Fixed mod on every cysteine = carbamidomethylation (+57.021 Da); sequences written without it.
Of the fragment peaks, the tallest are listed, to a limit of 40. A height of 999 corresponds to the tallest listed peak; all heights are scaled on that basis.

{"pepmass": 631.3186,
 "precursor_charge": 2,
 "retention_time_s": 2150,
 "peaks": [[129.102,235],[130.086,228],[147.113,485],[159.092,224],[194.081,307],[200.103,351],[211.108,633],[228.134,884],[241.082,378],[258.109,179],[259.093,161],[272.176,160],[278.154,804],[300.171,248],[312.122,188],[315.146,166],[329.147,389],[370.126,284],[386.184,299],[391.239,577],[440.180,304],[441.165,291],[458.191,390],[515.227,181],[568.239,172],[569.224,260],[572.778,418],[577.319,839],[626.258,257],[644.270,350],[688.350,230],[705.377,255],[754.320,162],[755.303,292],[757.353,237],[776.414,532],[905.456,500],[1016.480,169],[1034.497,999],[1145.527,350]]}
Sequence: VQEEAQWLMK 99%
Chemical formula: C56H88N14O17S | Precursor error: +4.3 ppm | Matched intensity: 78% | Observed mass: 1260.623 Da | Order taken from the database: V1-Q2
Fragment assignments:
129.102  y1-H2O
130.086  y1-NH3
147.113  y1
159.092  immonium W
200.103  internal AQ
211.108  b2-NH3
228.134  b2
241.082  internal EE-H2O
258.109  internal QE
259.093  internal EE
272.176  internal WL-CO
278.154  y2
300.171  internal WL
315.146  internal QW
329.147  internal EAQ
386.184  internal AQW
391.239  y3
458.191  internal QEEA
515.227  internal EAQW
572.778  y9-H2O²⁺
577.319  y4
688.350  y5-NH3
705.377  y5
776.414  y6
905.456  y7
1016.480  y8-H2O
1034.497  y8
1145.527  y9-NH3

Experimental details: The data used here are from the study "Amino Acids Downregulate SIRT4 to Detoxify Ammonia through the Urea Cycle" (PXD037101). The sample was obtained from Mus musculus. Experimental condition: material: liver; extract: carbamyl-lysine peptide immunoenrichment. The sample was digested using trypsin. For these measurements the instrument was Orbitrap Fusion Lumos and fragmentation was done by HCD.